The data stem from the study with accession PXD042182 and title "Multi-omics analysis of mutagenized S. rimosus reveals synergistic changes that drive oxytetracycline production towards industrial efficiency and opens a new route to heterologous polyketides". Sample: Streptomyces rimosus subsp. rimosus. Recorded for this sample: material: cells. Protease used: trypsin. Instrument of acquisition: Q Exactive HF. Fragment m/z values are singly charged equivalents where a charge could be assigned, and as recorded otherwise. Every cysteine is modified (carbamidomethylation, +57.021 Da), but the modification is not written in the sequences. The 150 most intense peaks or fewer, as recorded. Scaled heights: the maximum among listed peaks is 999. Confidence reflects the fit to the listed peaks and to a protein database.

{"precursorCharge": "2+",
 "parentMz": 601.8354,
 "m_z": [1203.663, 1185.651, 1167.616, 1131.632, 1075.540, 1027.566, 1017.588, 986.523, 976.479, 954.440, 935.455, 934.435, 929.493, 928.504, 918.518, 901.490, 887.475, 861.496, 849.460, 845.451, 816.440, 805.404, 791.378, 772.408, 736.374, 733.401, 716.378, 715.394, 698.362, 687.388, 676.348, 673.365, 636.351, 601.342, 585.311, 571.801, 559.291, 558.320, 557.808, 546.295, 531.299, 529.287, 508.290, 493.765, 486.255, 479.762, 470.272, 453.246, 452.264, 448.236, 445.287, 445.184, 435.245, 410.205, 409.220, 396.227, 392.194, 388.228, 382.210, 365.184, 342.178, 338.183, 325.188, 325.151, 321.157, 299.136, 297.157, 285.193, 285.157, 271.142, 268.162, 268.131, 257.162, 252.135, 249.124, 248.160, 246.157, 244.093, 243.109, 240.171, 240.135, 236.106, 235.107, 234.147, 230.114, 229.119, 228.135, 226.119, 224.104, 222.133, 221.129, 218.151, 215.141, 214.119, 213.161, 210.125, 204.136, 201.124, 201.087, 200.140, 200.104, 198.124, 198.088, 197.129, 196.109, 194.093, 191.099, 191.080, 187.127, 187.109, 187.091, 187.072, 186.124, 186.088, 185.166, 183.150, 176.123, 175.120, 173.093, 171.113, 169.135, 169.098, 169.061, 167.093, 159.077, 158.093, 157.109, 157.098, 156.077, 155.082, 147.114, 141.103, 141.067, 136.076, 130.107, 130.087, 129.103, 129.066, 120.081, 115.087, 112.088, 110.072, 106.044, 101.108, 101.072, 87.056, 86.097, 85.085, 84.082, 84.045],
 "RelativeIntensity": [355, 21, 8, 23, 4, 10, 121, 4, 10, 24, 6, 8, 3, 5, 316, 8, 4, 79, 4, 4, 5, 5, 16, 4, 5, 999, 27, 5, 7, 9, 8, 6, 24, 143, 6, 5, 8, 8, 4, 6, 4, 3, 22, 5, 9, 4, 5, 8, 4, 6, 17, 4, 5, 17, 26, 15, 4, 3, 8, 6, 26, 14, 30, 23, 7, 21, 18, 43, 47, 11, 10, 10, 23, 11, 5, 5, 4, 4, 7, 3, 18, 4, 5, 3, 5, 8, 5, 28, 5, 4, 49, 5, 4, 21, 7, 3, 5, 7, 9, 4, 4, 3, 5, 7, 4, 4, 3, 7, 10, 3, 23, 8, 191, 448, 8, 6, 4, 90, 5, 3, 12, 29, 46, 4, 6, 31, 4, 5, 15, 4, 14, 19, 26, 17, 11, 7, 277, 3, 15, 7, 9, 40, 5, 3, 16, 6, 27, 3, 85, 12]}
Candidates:
1. AGGVYVPLDRR 0.90
PTMs: none; Share of listed intensity explained: 27%; Cleavages seen: 5 of 10; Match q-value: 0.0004; From protein: Tyrocidine synthase 3 (tycC3, A0ABY3YY77); Precursor neutral mass: 1201.656 Da; Order not shown by the fragments: Y5-R10
Peak assignments: 86.097 Imm-L/I; 101.072 a2; 112.088 Imm-R-17; 129.066 b2; 136.076 Imm-Y; 157.109 y1-18; 158.093 a3; 175.120 y1; 176.123 y1+i; 186.088 b3; 187.091 b3+i; 214.119 GGV internal; 257.162 a4; 285.157 b4; 557.808 y10-17(2+); 901.490 y7-17; 918.518 y7; 1017.588 y8; 1131.632 y10